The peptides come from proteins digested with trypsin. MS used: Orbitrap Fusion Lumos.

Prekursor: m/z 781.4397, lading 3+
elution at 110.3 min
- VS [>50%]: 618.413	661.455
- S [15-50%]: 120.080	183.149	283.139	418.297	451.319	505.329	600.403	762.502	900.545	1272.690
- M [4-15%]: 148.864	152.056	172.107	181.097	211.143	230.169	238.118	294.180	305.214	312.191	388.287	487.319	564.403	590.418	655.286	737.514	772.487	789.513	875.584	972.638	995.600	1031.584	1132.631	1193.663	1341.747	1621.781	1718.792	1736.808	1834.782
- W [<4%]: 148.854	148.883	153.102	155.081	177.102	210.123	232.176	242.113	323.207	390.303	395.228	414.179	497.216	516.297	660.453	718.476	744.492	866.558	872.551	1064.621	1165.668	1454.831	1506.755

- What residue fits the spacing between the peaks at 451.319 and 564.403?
  The gap comes to 113.084. The residue that fits is leucine or isoleucine (L/I), residue mass 113.084.

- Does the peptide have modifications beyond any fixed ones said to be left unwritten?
  Yes, list a TMTpro tag on the N-terminus, phosphorylation on T10 and a TMTpro tag on K16.

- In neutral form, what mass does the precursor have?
  The neutral mass is 2341.297 Da, from (m/z − 1.00728) × 3.

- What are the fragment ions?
  661.455 = y(3)+ | 618.413 = b(3)+ | 762.502 = y(4)+ | 451.319 = y(1)+ | 900.545 = b(6)+ | 505.329 = b(2)+ | 183.149 = int. LP-CO | 418.297 = b(1)+ | 600.403 = b(3)-H2O+ | 1272.690 = b(10)-H3PO4+ | 283.139 = int. PGQ | 564.403 = y(2)+ | 1031.584 = b(7)+ | 590.418 = a(3)+ | 972.638 = y(6)+ | 312.191 = int. PIT | 294.180 = int. PIT-H2O | 211.143 = int. LP | 772.487 = b(5)+ | 1132.631 = b(8)+ | 305.214 = whole tag | 875.584 = y(5)+ | 487.319 = b(2)-H2O+ | 390.303 = a(1)+ | 744.492 = y(4)-H2O+ | 414.179 = int. PGQM | 872.551 = a(6)+ | 155.081 = int. PG

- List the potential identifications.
  [TMTpro]-ISLPGQMTGT[Phospho]PITPLK[TMTpro] (secure)

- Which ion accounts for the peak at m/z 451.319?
  The ion y(1)+ accounts for m/z 451.319: the last residue (K), charge 1+.

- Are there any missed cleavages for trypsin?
  None present.